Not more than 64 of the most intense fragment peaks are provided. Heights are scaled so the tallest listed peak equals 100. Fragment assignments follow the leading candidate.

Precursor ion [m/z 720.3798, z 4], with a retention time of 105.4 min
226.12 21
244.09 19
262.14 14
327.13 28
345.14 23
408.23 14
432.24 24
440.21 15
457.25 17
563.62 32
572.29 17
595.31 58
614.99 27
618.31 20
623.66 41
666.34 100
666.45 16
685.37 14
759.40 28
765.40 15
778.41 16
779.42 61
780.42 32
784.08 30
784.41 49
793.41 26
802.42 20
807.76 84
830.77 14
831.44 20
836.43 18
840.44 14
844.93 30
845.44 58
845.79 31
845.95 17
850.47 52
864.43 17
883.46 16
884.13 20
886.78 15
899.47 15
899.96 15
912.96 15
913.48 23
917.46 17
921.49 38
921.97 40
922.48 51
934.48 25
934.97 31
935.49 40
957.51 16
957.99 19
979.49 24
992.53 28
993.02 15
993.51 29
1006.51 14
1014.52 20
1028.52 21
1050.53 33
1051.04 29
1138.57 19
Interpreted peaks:
262.14: y2+ +DK
432.24: y4+ +GL
595.31: y5+ +Y
666.34: y6+ +A
779.42: y7+ +I
850.47: y8+ +A
921.49: y9+ +A
992.53: y10+ +A
784.08: y22+++
807.76: y23+++ +A
244.09: b3+ +DAG
345.14: b4+ +T
844.93: b16++
979.49: b19++ +PTA
1050.53: b21++ +AA
327.13: b4-H2O+
440.21: b5-H2O+
836.43: b16-NH3++
934.97: b18-H2O++
1006.51: b20-NH3++
784.41: y22+++ 13C
845.44: b16++ 13C
Best hit: DAGTIAGLNVLRIINEPTAAAIAYGLDK and a calcium ion in place of two protons (+37.947 Da), position not fixed by the fragments
ID confidence: weak
Alternatives: none
Observed mass: 2877.490 Da

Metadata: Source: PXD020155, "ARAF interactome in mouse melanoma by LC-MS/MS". Taxonomy: Mus musculus. The protease used was trypsin. Measured on Q Exactive HF-X (HCD).